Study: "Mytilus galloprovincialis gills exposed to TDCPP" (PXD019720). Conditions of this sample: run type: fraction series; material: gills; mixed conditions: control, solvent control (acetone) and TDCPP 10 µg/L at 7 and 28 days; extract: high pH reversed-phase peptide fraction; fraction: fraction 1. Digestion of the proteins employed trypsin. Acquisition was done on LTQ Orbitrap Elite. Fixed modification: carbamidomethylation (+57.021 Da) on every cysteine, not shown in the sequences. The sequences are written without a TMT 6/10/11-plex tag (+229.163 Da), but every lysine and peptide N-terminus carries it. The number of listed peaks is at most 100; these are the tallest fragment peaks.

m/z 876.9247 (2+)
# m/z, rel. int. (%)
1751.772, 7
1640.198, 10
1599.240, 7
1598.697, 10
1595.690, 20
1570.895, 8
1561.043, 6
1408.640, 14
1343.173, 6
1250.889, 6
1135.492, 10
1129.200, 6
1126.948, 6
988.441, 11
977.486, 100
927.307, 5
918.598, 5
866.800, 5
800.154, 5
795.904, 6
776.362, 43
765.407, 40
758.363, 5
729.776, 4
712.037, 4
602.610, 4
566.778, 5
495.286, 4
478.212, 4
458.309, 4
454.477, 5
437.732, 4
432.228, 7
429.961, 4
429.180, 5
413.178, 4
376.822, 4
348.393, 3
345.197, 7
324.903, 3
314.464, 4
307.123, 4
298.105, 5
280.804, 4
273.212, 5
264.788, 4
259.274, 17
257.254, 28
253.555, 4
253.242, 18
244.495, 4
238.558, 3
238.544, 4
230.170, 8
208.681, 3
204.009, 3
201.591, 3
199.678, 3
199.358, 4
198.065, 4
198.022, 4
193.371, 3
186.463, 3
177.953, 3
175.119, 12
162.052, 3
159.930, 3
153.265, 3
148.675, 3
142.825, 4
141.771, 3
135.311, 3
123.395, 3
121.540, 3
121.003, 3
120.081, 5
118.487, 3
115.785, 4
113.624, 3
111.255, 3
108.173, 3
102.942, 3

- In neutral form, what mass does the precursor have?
  The value is 1751.835 Da, the product of (m/z − 1.00728) and 2.

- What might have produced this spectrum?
  DSQTDPDFCIVAR
Reliability: 99%
Runners-up: none

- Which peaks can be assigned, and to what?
  y8 977.486
b5 776.362
y6 765.407
y1 175.119
b7 988.441
tag ion 230.170
b1 345.197
b2 432.228
Imm-F 120.081
y4 458.309

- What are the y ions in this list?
  y1, y4, y6 and y8.

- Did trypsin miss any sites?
  The peptide contains none.

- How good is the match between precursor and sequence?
  Taking 876.9248 as the calculated m/z, the error equals -0.2 ppm.

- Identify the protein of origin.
  phosphoenolpyruvate mutase (MGAL_10B037203, A0A8B6HP01), residues 181 to 193.